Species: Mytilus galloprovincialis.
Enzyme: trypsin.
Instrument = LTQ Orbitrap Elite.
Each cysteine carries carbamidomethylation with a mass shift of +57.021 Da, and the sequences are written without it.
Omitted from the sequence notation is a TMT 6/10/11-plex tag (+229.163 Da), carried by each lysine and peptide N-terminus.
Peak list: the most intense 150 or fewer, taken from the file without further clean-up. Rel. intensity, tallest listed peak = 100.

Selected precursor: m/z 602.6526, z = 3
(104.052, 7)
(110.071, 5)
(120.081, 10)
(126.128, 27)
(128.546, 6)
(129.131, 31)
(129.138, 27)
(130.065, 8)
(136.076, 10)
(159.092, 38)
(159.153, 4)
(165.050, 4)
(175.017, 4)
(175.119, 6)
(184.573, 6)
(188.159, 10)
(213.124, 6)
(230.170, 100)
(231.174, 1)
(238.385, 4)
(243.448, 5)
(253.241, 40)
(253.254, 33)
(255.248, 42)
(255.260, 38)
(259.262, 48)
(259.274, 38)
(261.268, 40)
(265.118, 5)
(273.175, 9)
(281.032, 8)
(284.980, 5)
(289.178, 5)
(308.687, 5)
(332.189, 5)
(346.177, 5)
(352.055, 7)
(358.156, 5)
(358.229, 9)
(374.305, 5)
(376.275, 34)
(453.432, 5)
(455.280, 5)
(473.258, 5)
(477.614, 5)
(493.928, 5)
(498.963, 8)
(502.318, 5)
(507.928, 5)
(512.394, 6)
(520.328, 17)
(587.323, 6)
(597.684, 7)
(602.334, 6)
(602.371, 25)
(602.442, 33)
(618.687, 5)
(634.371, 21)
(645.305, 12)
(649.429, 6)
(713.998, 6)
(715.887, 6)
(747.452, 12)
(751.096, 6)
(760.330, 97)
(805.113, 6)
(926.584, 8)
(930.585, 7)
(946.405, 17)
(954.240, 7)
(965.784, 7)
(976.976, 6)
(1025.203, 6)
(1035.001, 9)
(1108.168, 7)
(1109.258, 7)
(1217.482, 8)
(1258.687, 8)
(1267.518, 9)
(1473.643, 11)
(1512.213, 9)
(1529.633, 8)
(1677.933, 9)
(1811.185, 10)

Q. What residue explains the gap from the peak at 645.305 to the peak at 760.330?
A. With a residue mass of 115.027, aspartate (D) matches the gap of 115.025.

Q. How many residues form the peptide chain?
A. Length: 12 residues.

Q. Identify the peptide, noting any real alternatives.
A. QDGDDWILNGSK
Confidence: very high, 99%

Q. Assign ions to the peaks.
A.
376.275,y1
520.328,y3
634.371,y4
747.452,y5
358.229,b1
473.258,b2
645.305,b4
760.330,b5
946.405,b6
502.318,y3-H2O
308.687,y4-H2O^2
159.092,imm W
230.170,cleaved tag
126.128,reporter
129.131,reporter
129.138,reporter
231.174,cleaved tag M+1

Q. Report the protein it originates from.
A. Long-chain-acyl-CoA dehydrogenase (MGAL_10B011038, A0A8B6FHR5), residues 256 to 267.

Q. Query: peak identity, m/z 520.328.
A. What appears at m/z 520.328 is y3, namely the last 3 residues (GSK), charge 1+.

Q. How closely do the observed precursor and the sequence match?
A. Using the theoretical m/z of 602.6527, one obtains an error of -0.1 ppm.

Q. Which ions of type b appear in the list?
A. b1, b2, b4, b5 and b6.